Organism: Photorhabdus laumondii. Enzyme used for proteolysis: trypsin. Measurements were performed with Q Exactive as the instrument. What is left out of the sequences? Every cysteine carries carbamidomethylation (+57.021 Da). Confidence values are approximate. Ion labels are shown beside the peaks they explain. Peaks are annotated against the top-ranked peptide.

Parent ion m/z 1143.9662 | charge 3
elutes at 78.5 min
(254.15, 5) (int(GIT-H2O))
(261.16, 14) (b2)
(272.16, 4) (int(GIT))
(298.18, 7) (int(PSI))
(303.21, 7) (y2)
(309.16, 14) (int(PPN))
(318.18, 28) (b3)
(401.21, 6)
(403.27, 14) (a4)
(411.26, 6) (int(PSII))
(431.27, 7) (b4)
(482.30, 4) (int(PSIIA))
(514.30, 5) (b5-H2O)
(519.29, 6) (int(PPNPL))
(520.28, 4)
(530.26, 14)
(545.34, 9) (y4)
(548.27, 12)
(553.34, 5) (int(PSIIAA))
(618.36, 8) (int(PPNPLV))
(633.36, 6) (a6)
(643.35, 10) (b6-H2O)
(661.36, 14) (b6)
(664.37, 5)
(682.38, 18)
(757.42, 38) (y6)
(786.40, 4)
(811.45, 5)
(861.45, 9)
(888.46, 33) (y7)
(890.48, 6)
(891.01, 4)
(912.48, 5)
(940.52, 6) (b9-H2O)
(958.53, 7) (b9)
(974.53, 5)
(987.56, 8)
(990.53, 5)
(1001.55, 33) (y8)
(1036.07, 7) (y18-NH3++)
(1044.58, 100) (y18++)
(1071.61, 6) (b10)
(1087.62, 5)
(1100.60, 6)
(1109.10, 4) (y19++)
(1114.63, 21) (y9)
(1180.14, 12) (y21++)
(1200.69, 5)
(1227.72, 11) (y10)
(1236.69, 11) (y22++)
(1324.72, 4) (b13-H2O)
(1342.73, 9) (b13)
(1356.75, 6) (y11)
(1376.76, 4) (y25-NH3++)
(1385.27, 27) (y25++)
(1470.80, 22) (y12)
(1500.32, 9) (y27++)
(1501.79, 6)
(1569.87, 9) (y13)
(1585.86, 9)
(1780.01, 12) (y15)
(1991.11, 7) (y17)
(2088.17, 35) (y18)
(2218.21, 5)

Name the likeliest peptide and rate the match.
FIGITEPSIIAAEPPNPLVNELIIMPDIEKR [99%]

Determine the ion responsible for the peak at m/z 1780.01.
The ion at m/z 1780.01 is y15, corresponding to the last 15 residues (PLVNELIIMPDIEKR), charge 1+.

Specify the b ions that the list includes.
b2, b3, b4, b6, b9, b10 and b13.

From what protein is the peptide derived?
Pyrimidine/purine nucleotide 5'-monophosphate nucleosidase (GPY51_12835, A0A6L9JK45), residues 211 to 241.